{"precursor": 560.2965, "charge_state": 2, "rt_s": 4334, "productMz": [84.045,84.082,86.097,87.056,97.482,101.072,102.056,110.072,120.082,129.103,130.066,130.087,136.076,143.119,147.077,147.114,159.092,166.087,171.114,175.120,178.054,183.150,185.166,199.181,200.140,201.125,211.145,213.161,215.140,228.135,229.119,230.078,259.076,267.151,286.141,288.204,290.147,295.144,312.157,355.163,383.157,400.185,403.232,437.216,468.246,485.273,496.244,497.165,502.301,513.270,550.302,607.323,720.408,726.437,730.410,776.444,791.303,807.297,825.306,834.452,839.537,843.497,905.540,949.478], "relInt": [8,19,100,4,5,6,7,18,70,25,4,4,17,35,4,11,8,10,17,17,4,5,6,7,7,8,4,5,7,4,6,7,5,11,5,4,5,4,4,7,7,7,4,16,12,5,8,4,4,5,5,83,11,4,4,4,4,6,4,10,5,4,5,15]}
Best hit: GLDNIGIFDR [possible, 50%] or GLDNIGLFDR [possible, 50%]
Precursor neutral mass: 1118.578 Da
Marked peaks under the best match:
Imm-L/I 86.097
y5 607.323
Imm-F 120.082
a2 143.119
y1 175.120
b2 171.114
y3 437.216
y8 949.478
y6 720.408
y7 834.452
internal LD-CO 201.125
b5-NH3 496.244
internal DN 230.078
b4 400.185
b4-NH3 383.157
internal NI-CO 200.140
internal LD 229.119
a5 485.273
b3 286.141
y4 550.302
y2 290.147
b5 513.270
internal NI 228.135
Imm-N 87.056

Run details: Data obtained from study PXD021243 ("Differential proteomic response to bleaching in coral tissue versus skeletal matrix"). Conditions of this sample: organism: Montipora capitata; material: skeletal matrix; treatment: non-bleached. Protease for the digest: trypsin. The peptide ions were fragmented by HCD; the mass spectrometer was Q Exactive.